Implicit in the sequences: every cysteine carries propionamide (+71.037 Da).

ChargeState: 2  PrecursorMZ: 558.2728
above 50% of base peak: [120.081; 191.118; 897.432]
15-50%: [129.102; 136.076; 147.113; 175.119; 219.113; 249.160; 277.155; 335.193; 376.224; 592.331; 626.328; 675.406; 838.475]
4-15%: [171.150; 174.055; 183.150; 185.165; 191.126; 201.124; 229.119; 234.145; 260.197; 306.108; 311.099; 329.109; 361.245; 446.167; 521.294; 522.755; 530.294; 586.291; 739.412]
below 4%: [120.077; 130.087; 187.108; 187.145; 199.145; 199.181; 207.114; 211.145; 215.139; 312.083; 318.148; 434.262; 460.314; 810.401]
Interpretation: AFSW[Dioxidation]ASVTSK
ID confidence: 0.90
Molecular formula: C50H74N12O17; Calculated mass: 1114.5295 Da; Error: +1.4 ppm; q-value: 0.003; Protein: Ras GTPase-activating protein-binding protein 2 (G3BP2, Q9UN86); Residues: 243-252; Organism: Homo sapiens; Precursor neutral mass: 1114.531 Da; Order taken from the database: none
Annotated peaks: 191.118 = a2+, 120.081 = Imm-F, 897.432 = y8+, 219.113 = b2+, 335.193 = y3+, 592.331 = y6+, 129.102 = y1-H2O+, 147.113 = y1+, 521.294 = y5+, 234.145 = y2+, 201.124 = internal VT, 522.755 = y9++, 306.108 = internal SW[Dioxidation], 130.087 = y1-NH3+, 810.401 = y7+, 187.108 = internal SV, 434.262 = y4+

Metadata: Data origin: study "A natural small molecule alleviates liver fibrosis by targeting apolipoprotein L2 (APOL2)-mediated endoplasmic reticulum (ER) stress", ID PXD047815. Organism(s): Homo sapiens. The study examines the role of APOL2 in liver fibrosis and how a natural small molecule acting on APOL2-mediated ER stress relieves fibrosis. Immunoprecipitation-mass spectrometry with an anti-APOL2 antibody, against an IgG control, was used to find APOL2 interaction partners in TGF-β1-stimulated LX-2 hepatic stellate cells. Nondenaturing lysis with protease/phosphatase inhibitors; anti-APOL2 immunoprecipitation with Protein A/G magnetic beads (IgG control); elution, 10% SDS-PAGE, in-gel digestion; LC-MS/MS on Q Exactive. Experimental condition: strain: LX-2; material: cell lysate; treatment: TGF-β1. The proteins were cleaved with trypsin. Measured on Q Exactive (HCD).